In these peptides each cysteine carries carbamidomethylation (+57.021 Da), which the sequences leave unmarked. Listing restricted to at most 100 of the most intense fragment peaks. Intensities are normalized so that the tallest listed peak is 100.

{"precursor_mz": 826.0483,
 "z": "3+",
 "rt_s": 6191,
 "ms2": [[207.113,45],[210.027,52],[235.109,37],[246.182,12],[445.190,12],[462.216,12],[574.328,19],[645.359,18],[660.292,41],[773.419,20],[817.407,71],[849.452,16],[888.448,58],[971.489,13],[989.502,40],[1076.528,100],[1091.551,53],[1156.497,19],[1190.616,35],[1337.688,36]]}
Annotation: 246.182 = y_2 +VK, 574.328 = y_6, 645.359 = y_7 +A, 773.419 = y_9 +GA, 888.448 = y_10 +N[+0.9840], 989.502 = y_11 +T, 1076.528 = y_12 +S, 235.109 = b_2 +AY, 1156.497 = b_12, 971.489 = y_11-H2O, 207.113 = a_2
Rank 1: AYADGATFSGTNMLSTN[+0.9840]GAAAAADVK
Certainty: fairly confident
Other contenders: none
PTMs: deamidation on N17
Calculated mass: 2475.1224 Da
Precursor mass error: +0.3 ppm
Share of listed intensity explained: 54%
Cleavages seen: 9 of 25
Observed mass: 2475.123 Da
Order taken from the database: A1-Y2, A3-N12, M13-L14, G18-A19, A21-D24, V25-K26

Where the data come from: Digestion of the proteins employed trypsin. Instrument for these spectra: Q Exactive.